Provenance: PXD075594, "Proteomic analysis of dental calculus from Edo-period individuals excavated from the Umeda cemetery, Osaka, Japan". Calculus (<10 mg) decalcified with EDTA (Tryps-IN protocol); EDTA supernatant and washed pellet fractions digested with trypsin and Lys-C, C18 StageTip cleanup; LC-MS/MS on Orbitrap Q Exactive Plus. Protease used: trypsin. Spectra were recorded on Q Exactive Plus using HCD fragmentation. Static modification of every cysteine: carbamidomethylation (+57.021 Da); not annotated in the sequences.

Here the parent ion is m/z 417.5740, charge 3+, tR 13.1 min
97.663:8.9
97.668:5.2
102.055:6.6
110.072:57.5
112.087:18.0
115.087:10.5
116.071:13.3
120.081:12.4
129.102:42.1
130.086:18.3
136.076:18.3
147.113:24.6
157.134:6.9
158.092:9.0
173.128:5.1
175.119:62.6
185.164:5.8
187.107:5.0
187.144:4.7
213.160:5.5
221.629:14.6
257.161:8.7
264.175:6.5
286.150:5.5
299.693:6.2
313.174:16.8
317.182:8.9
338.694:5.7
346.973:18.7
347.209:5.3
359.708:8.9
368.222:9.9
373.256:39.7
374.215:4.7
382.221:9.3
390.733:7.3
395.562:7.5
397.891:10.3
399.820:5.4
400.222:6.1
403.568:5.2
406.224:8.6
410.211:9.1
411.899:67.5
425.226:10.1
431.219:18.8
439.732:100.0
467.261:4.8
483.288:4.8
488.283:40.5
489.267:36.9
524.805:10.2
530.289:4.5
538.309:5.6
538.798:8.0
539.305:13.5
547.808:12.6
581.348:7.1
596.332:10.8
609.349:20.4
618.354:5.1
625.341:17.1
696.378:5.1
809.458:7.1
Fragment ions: {"175.12": "y1", "373.26": "y3", "488.28": "y4", "625.34": "y5", "313.17": "y5^2+", "696.38": "y6", "809.46": "y7", "483.29": "y8^2+", "547.81": "y9^2+", "286.15": "b2", "221.63": "b3^2+", "382.22": "b6^2+", "439.73": "b7^2+", "489.27": "b8^2+", "538.80": "b9^2+", "158.09": "y1-NH3", "257.16": "y2-NH3", "425.23": "b3-NH3", "538.31": "b4-NH3", "609.35": "b5-NH3", "431.22": "b7-NH3^2+", "530.29": "b9-NH3^2+", "411.90": "precursor-NH3^3+", "102.06": "Imm-E", "110.07": "Imm-H", "112.09": "Imm-R-NH3"}
Candidates:
1. RERIAHDVVR, probability 99%
Mods: none
Formula: C52H91N21O15
Explained intensity: 62%
Backbone bonds with an ion: 9 of 9
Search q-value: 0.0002
Measured neutral mass: 1249.700 Da